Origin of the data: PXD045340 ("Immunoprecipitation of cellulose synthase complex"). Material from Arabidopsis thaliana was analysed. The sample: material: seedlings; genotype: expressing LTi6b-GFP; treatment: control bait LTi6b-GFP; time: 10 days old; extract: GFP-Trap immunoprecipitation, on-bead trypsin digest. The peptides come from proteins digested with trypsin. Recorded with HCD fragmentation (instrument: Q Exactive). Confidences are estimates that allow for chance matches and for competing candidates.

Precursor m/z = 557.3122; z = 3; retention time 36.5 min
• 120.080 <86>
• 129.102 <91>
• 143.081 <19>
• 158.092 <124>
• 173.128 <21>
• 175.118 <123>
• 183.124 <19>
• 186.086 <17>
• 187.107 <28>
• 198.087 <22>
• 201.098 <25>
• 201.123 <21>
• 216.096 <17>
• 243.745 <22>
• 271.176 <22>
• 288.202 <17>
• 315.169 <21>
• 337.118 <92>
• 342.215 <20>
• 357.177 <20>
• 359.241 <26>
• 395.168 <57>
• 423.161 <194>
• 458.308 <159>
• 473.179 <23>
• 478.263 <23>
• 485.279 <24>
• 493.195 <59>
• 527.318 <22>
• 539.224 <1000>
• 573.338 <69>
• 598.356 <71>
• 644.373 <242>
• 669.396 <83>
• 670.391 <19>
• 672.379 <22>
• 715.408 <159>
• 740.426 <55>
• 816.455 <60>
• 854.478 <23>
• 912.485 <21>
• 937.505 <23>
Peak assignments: y1 +R = 175.118, y2 +L = 288.202, y3 +A = 359.241, y4 +V = 458.308, y5 +D = 573.338, y6 +A = 644.373, y7 +A = 715.408, y8 +T = 816.455, b3 +KAD = 315.169, b5 +VI = 527.318, b6 +A = 598.356, b7 +A = 669.396, b8 +A = 740.426, b9 +N = 854.478, b10²⁺ +T = 478.263, y1-NH3 = 158.092, y2-NH3 = 271.176, y3-NH3 = 342.215, y9-H2O = 912.485, b10-H2O = 937.505, internal-AA = 143.081, internal-AN = 186.086, internal-NT-H2O = 198.087, internal-NT = 216.096, internal-AADV = 357.177
Peptide candidates:
  KADVIAAANTAADVALR	99%
Error: -0.7 ppm
Share of listed intensity explained: 45%
Bond coverage: 13 of 16
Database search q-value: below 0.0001
Measured neutral mass: 1668.915 Da